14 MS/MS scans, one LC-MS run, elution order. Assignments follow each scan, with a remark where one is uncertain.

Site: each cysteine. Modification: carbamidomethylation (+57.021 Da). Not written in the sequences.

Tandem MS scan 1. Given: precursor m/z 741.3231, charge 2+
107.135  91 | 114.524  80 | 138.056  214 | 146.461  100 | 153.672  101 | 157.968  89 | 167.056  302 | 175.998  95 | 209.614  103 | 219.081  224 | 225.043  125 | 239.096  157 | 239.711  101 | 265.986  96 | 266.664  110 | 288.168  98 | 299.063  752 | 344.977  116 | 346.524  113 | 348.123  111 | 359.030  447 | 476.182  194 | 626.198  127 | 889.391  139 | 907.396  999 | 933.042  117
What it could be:
1) AM(ox)EQVPQCSSNSK, 90%
Formula: C57H96N18O24S2 | Theoretical neutral mass: 1480.6286 Da | Precursor error: +2.0 ppm | Bonds covered: 4 of 12 | Protein's organism: Sparus aurata
What each peak is: 219.081: b2, 348.123: b3, 476.182: b4, 889.391: y8-H2O, 907.396: y8

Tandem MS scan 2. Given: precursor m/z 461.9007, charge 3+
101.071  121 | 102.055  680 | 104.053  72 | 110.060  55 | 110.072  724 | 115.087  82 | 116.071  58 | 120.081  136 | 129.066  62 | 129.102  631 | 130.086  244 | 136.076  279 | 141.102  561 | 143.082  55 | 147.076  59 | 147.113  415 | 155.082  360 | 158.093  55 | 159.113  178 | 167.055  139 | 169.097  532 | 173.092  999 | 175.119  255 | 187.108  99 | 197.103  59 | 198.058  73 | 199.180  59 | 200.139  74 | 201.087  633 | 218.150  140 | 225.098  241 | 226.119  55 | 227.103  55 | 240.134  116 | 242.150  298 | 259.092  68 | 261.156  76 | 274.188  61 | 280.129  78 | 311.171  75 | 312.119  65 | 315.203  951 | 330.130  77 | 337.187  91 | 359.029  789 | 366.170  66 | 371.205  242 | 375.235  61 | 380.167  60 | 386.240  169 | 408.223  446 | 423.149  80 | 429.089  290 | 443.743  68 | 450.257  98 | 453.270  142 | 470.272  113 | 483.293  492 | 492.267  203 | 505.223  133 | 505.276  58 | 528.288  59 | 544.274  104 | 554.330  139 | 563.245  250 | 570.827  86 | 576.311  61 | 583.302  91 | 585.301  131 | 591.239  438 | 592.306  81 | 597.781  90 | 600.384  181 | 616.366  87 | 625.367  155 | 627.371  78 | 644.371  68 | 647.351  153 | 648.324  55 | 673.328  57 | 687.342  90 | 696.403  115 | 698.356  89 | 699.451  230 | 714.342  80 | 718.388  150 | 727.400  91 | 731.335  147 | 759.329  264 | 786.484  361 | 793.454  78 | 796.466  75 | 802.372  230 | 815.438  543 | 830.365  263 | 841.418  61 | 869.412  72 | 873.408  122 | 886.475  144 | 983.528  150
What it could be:
1) AGEGEFLFTGTVR, 90%
Formula: C62H94N16O20 | Theoretical neutral mass: 1382.6830 Da | Precursor error: -2.0 ppm | Bonds covered: 5 of 12 | Protein's organism: Sparus aurata
What each peak is: 101.071: a2, 102.055: imm(E), 120.081: imm(F), 129.066: b2, 158.093: y1-NH3, 175.119: y1, 274.188: y2, 375.235: y3, 563.245: a6, 591.239: b6, 648.324: y12-NH3++, 793.454: y7

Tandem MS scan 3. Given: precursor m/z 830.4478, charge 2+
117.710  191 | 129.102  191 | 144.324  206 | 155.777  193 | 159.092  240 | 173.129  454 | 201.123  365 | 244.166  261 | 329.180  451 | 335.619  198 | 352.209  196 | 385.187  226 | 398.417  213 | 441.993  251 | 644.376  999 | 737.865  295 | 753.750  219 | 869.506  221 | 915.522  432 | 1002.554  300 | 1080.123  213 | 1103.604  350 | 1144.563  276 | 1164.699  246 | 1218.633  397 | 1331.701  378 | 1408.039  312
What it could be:
1) SIQLDTSPSTDVLRK, 90%
Formula: C70H122N20O26 | Theoretical neutral mass: 1658.8839 Da | Precursor error: -1.7 ppm | Bonds covered: 6 of 14 | Protein's organism: Sparus aurata
What each peak is: 129.102: y1-H2O, 173.129: a2, 201.123: b2, 329.180: b3, 915.522: y8, 1002.554: y9, 1103.604: y10, 1218.633: y11, 1331.701: y12

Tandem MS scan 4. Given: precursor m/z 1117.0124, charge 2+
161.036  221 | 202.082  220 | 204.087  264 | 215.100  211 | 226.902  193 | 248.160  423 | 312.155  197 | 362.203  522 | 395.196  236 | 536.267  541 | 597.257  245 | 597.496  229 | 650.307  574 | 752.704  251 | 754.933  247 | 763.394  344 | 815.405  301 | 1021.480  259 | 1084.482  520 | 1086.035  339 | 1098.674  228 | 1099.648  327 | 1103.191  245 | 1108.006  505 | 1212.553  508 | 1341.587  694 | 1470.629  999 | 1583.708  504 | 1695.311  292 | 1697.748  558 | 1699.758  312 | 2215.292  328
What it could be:
1) (pyro)-QTQTERDELQEEINSSNTK, 90%
Formula: C89H145N27O40 | Theoretical neutral mass: 2232.0142 Da | Precursor error: -1.8 ppm | Bonds covered: 8 of 18 | Protein's organism: Sparus aurata
What each peak is: 202.082: internal-NS, 248.160: y2, 362.203: y3, 536.267: y5, 650.307: y6, 763.394: y7, 1021.480: y9, 1084.482: b9, 1108.006: precursor-H2O++, 1212.553: b10, 1341.587: b11, 1470.629: b12, 1583.708: b13, 1697.748: b14

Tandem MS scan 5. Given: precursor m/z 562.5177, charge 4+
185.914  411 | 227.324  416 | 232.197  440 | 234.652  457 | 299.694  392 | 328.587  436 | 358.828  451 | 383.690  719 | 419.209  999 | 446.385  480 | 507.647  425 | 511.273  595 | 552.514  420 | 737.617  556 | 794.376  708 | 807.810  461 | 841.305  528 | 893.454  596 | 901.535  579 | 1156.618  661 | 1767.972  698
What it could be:
1) RQAHLCALAANCDEPMYVK, 60%
What each peak is: 383.690: b6++, 419.209: b7++, 511.273: b9++

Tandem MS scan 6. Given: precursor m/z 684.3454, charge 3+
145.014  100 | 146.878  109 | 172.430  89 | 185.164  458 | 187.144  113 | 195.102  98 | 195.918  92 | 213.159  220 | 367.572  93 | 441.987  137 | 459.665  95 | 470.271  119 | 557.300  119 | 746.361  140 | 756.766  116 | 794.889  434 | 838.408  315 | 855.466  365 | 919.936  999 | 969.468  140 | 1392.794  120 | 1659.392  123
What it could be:
1) IVYSPEEARDISSQMIGR, 90%
Formula: C87H143N25O30S | Theoretical neutral mass: 2050.0153 Da | Precursor error: -0.5 ppm | Bonds covered: 5 of 17 | Protein's organism: Sparus aurata
What each peak is: 185.164: a2, 213.159: b2, 746.361: y13++, 794.889: y14++, 838.408: y15++, 919.936: y16++, 969.468: y17++

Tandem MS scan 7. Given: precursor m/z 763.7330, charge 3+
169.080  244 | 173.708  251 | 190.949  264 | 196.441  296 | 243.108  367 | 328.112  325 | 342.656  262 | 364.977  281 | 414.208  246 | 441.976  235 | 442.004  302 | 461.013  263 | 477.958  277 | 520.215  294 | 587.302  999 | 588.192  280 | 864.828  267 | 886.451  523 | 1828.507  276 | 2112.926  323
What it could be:
1) NQLIAHNGSIQNIEGIPDDLK, 60%
What each peak is: 243.108: b2, 328.112: internal-PDD, 587.302: y5, 886.451: y8

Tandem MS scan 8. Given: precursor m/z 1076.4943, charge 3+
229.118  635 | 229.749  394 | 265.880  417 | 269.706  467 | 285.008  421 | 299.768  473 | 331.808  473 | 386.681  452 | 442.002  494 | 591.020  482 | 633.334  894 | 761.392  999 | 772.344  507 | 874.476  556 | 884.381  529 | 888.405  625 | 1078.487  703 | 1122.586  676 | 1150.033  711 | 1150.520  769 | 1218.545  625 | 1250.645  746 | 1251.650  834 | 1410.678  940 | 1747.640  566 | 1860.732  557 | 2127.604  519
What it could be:
1) EAVEYLSHPEENYQQCGATFIQHTTFK, 90%
Formula: C143H207N37O47S | Theoretical neutral mass: 3226.4666 Da | Precursor error: -1.7 ppm | Bonds covered: 8 of 26 | Protein's organism: Sparus aurata
What each peak is: 229.118: internal-VE, 633.334: y5, 761.392: y6, 772.344: b13-H2O++, 874.476: y7, 1122.586: y9, 1150.033: y19++, 1218.545: y20++, 1250.645: y11, 1251.650: y11 iso1, 1410.678: y12

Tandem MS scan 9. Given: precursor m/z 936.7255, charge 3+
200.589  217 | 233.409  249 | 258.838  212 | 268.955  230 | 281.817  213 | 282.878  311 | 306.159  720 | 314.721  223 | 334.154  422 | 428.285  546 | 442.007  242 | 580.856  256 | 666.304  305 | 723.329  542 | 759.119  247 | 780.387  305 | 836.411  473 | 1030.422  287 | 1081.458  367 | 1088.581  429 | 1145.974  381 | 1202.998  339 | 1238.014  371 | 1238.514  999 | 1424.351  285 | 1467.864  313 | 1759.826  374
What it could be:
1) FWADEACGRLCECDTTLGMVTCR, 60%
What each peak is: 306.159: a2, 334.154: b2, 666.304: y5, 723.329: y6, 836.411: y7, 1238.014: y21++, 1238.514: y21++ iso1

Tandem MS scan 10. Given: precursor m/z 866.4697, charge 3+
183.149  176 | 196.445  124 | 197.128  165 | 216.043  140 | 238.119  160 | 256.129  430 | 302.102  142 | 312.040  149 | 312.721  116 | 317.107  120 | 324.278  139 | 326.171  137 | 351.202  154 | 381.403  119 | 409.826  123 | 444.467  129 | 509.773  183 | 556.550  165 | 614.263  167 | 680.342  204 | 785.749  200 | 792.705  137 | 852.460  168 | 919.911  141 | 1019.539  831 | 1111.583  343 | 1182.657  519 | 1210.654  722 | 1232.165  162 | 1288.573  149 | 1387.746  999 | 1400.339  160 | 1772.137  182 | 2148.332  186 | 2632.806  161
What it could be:
1) VRASGPGLNTTGVPASLPVEFTIDAK, 60%
What each peak is: 238.119: internal-PAS-H2O, 256.129: internal-PAS, 326.171: internal-PVE, 852.460: b9, 1019.539: y9, 1111.583: b12, 1182.657: a13, 1210.654: b13, 1387.746: y13

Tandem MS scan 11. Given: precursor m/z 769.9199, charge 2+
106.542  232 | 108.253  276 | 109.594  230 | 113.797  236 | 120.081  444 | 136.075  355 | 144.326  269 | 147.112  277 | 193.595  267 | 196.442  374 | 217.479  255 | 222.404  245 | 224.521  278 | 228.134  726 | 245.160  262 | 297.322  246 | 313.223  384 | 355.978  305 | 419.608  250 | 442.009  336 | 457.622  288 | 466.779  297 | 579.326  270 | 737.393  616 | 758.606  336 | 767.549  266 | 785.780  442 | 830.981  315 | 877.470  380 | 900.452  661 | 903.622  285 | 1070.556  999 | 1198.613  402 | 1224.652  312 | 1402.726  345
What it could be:
1) LGGLQGLYSAYIQR, 90%
Formula: C70H111N19O20 | Theoretical neutral mass: 1537.8253 Da | Precursor error: -0.0 ppm | Bonds covered: 6 of 13 | Protein's organism: Sparus aurata
What each peak is: 136.075: imm(Y), 228.134: b3, 579.326: y4, 737.393: y6, 900.452: y7, 1070.556: y9, 1198.613: y10

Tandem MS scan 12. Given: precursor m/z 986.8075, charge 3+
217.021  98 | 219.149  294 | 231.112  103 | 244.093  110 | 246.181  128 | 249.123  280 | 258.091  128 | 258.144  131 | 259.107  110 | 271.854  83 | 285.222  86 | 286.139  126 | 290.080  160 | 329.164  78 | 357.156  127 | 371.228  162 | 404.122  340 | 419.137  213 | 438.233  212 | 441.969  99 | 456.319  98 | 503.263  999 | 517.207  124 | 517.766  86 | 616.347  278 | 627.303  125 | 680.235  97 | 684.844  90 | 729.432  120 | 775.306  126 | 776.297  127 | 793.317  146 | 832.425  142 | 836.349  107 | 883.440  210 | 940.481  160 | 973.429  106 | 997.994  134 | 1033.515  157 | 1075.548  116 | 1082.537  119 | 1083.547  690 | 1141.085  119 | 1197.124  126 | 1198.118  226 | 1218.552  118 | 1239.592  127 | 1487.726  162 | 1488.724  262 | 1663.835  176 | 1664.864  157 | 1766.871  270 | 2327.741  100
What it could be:
1) EFCENLPEDSREQIIMTHILPCVK, 90%
Formula: C127H204N34O41S3 | Theoretical neutral mass: 2957.4085 Da | Precursor error: -2.7 ppm | Bonds covered: 7 of 23 | Protein's organism: Sparus aurata
What each peak is: 246.181: y2, 249.123: a2, 259.107: b2-H2O, 357.156: internal-PCV, 404.122: internal-CEN, 419.137: b3-H2O, 503.263: y4, 517.207: internal-CENL, 616.347: y5, 680.235: b5, 729.432: y6, 775.306: b6-H2O, 776.297: b6-NH3, 793.317: b6, 1083.547: y18++, 1197.124: y20++

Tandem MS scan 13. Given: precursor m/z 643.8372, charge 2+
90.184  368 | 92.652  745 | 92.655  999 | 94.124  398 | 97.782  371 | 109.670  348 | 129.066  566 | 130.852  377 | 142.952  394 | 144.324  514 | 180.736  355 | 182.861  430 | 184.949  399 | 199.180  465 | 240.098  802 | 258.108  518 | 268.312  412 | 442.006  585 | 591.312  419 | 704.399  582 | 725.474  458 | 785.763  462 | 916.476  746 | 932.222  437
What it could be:
1) EQLPDLEALMK, 90%
Formula: C56H95N13O19S | Theoretical neutral mass: 1285.6588 Da | Precursor error: +0.8 ppm | Bonds covered: 4 of 10 | Protein's organism: Sparus aurata
What each peak is: 240.098: b2-H2O, 258.108: b2, 591.312: y5, 704.399: y6, 916.476: y8

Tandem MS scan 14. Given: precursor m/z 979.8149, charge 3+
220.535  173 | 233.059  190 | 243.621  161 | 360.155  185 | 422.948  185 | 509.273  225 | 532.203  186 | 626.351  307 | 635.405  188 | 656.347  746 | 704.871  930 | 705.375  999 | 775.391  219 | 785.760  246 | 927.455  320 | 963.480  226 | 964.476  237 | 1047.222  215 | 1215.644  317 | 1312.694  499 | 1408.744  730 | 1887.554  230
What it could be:
1) EGIQVVDWPFDDGAPPPTQIVDDWLK, 60%
What each peak is: 360.155: internal-PFD, 509.273: b5-H2O, 532.203: internal-PFDDG, 626.351: b6, 656.347: y11++, 704.871: y12++, 705.375: y12++ iso1, 775.391: y6, 927.455: b8, 1408.744: y12

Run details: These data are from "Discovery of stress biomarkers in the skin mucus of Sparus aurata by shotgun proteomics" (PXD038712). The sample was obtained from Sparus aurata. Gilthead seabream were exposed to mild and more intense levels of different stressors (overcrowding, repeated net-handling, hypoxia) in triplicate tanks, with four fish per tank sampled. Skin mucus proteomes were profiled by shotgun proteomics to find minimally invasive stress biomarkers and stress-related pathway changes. Sample details: material: skin mucus; treatment: hypoxia. The protein sample was treated with trypsin for digestion. MS used: Q Exactive.